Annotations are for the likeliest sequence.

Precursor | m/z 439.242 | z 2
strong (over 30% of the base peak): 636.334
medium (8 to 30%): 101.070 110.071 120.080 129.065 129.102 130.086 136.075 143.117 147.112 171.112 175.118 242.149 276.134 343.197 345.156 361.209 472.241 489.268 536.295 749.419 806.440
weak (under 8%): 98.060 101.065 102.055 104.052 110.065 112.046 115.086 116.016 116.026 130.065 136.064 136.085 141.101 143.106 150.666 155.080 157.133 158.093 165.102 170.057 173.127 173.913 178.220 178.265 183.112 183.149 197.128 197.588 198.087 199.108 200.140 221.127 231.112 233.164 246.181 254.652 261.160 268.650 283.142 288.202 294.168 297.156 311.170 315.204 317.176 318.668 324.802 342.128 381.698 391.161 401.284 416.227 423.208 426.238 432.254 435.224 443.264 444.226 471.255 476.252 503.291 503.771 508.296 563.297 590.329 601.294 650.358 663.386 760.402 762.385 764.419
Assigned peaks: 147.112 = y1, 246.181 = y2, 361.209 = y3, 489.268 = y4, 636.334 = y5, 318.668 = y5++, 749.419 = y6, 806.440 = y7, 129.065 = b2, 242.149 = b3, 129.102 = y1-H2O, 130.086 = y1-NH3, 343.197 = y3-H2O, 471.255 = y4-H2O, 472.241 = y4-NH3, 101.070 = a2, 143.117 = internal GI-CO, 171.112 = internal GI, 233.164 = internal IF-CO, 261.160 = internal IF, 276.134 = internal FQ, 391.161 = internal FQS[Formyl], 120.080 = imm F
Best match: AGIFQS[Formyl]VK
Match confidence: 90%
Mods: formylation on S6
Molecular formula: C40H64N10O12
Intensity explained: 59%
Bond coverage: 7 of 7
Species: Homo sapiens
Precursor neutral mass: 876.469 Da

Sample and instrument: Organism(s): Homo sapiens. Sample details: material: retinal pigment epithelium, organelle-enriched fraction; clinical group: no AMD (Minnesota Grading System stage 1). The peptides result from digestion with trypsin. The mass spectrometer was Orbitrap Fusion Lumos.